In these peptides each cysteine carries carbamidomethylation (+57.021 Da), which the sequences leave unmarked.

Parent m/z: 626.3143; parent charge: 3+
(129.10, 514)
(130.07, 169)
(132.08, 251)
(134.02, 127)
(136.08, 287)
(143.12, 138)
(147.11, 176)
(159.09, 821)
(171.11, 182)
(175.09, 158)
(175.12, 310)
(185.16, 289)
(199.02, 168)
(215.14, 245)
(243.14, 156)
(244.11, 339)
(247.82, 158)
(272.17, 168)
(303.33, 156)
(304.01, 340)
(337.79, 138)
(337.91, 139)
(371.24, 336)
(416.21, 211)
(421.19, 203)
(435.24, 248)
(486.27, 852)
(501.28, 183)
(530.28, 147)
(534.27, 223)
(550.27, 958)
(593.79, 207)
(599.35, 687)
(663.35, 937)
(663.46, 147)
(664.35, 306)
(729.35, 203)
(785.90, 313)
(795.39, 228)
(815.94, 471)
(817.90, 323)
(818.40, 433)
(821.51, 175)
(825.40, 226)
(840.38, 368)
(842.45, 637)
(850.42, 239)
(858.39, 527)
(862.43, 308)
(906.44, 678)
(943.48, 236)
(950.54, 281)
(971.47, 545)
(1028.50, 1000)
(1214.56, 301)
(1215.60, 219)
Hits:
* LEGDRDATLGWIDIM(+15.99)R [0.99]
Modifications: oxidation on M15
Molecular formula: C80H129N23O27S
Precursor mass error: +3.3 ppm
Explained intensity: 66%
Backbone bonds with an ion: 8 of 15
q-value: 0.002
Source protein: Ribulose bisphosphate carboxylase large chain (cbbL, A0A944M9Q7)
Order not fixed by the main ion series: L1-E2, G3-T8, I14-M15
Fragment ions: 143.12 [int LG-CO]; 159.09 [immonium W]; 171.11 [int LG]; 175.12 [y1]; 215.14 [a2]; 243.14 [b2]; 244.11 [int GW]; 371.24 [y3-CH4SO]; 416.21 [y6-H2O++]; 421.19 [b8-NH3++]; 435.24 [y3]; 486.27 [y4-CH4SO]; 501.28 [y8-H2O++]; 550.27 [y4]; 599.35 [y5-CH4SO]; 663.35 [y5]; 664.35 [b12++]; 785.90 [y14-CH4SO++]; 817.90 [y14++]; 818.40 [y14++ 13C]; 840.38 [b8-H2O]; 842.45 [y7-CH4SO]; 858.39 [b8]; 906.44 [y7]; 943.48 [a9]; 971.47 [b9]; 1028.50 [b10]; 1214.56 [b11]

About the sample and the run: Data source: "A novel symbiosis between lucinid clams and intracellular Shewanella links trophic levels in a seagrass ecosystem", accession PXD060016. The sample: organism: Loripes orbiculatus with symbionts (Candidatus Thiodiazotropha taylori, Shewanella sp.); material: gill tissue; setting: intertidal seagrass sediment. The peptides come from proteins digested with trypsin. MS/MS on Q Exactive HF, fragmentation by HCD.